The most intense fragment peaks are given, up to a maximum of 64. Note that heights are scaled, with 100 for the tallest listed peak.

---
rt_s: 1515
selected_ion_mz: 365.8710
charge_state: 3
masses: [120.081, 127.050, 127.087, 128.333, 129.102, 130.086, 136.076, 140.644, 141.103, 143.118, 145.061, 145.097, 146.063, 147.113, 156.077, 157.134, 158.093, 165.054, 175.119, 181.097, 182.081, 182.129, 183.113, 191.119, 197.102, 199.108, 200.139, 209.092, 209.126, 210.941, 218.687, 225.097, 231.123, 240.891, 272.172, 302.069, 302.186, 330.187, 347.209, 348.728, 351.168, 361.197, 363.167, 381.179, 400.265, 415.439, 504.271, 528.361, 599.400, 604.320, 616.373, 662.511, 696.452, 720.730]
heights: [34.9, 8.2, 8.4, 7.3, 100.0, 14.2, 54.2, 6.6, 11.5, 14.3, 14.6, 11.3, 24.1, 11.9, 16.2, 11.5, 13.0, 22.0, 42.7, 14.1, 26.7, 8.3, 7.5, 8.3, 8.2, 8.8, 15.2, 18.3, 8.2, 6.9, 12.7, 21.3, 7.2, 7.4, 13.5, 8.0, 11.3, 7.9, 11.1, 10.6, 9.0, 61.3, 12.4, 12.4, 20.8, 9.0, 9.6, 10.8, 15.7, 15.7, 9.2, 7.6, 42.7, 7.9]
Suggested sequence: [+42.0106]-MEPPAKKPR [0.99]
Mods: acetylation on the N-terminus
Formula: C48H82N14O13S
Mass error: +0.5 ppm
Intensity explained: 21%
Backbone bonds with an ion: 6 of 8
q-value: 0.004
Measured neutral mass: 1094.591 Da
Fragment assignments: 175.119 [y1], 272.172 [y2], 400.265 [y3], 528.361 [y4], 599.400 [y5], 696.452 [y6], 348.728 [y6++], 158.093 [y1-NH3], 146.063 [a1]

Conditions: Sample conditions: material: conidial surface peptides (trypsin shaving); medium: potato dextrose agar. For digestion, trypsin was used. Spectra were acquired on Q Exactive HF.